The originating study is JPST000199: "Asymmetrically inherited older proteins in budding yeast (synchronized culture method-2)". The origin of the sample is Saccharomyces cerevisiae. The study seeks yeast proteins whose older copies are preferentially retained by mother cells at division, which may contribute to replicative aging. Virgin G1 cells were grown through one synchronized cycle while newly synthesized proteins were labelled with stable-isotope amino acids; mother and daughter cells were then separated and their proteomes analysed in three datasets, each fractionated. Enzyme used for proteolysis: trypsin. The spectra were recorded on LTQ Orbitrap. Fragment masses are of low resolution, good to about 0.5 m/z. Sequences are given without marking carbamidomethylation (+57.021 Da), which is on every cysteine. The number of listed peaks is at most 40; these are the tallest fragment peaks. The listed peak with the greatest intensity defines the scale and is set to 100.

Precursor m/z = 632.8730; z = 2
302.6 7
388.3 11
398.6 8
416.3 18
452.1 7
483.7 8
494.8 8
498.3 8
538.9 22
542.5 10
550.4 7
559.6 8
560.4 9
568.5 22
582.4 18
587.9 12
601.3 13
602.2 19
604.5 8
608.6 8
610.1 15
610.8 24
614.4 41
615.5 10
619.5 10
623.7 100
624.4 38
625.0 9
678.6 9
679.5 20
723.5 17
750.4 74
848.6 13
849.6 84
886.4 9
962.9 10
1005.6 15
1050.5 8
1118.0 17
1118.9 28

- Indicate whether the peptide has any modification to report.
  Affirmative: a heavy SILAC label on K11.

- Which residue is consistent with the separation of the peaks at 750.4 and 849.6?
  Taking the difference yields 99.2, in agreement with valine (V), residue mass 99.1.

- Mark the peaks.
  m/z 388.3: a4
m/z 416.3: b4
m/z 498.3: b5-NH3
m/z 538.9: y9++
m/z 542.5: y4
m/z 568.5: b6-H2O
m/z 582.4: y10++
m/z 623.7: precursor-H2O++
m/z 679.5: y5
m/z 723.5: b7
m/z 750.4: y6
m/z 849.6: y7
m/z 886.4: b8

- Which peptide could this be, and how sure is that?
  TSNIVAHYLIK(+6)
Chance of being right: 0.99

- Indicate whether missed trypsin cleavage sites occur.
  No site was missed.